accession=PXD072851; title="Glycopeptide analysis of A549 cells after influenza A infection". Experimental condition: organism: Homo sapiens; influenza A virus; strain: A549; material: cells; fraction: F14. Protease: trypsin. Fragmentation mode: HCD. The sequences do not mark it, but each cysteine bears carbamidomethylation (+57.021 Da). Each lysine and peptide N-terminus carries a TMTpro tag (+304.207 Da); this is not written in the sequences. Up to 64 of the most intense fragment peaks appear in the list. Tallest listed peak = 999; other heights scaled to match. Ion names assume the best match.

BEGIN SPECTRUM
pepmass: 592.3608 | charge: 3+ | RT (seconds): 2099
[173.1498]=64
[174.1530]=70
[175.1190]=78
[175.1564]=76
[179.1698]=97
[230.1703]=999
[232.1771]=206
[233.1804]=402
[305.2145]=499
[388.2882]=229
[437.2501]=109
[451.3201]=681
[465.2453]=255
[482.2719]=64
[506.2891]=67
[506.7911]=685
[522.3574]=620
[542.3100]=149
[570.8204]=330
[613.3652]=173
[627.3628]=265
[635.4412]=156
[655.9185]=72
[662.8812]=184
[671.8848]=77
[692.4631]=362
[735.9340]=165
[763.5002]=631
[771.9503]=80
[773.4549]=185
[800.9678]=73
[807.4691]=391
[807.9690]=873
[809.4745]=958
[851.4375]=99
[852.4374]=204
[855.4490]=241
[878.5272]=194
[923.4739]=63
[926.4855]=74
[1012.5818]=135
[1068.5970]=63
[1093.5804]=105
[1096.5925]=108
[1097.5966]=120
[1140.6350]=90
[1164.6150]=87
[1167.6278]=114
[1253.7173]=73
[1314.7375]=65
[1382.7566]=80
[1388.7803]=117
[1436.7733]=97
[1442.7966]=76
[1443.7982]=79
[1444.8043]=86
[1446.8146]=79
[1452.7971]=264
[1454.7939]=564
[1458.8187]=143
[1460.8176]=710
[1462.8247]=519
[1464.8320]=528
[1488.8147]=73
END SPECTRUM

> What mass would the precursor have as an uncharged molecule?
Take the m/z, subtract 1.00728, multiply what remains by 3, and you get 1774.061 Da.

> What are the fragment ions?
451.3201 -> y1, 522.3574 -> y2, 635.4412 -> y3, 692.4631 -> y4, 763.5002 -> y5, 878.5272 -> y6, 655.9185 -> y7++, 465.2453 -> b1, 1012.5818 -> b3, 506.7911 -> b3++, 542.3100 -> b4++, 1140.6350 -> b5, 570.8204 -> b5++, 1253.7173 -> b6, 627.3628 -> b6++, 662.8812 -> b7++, 437.2501 -> a1, 305.2145 -> tag ion

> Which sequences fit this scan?
CKDAGLAK (prob. 99%)

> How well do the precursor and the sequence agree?
Theoretical m/z 592.3604; mass error +0.7 ppm.

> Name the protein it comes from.
Aldo-keto reductase family 1 member C1 (AKR1C1, Q04828, Homo sapiens), residues 154 to 161 (shared; other genes: 3).

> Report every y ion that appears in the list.
y1, y2, y3, y4, y5, y6 and y7.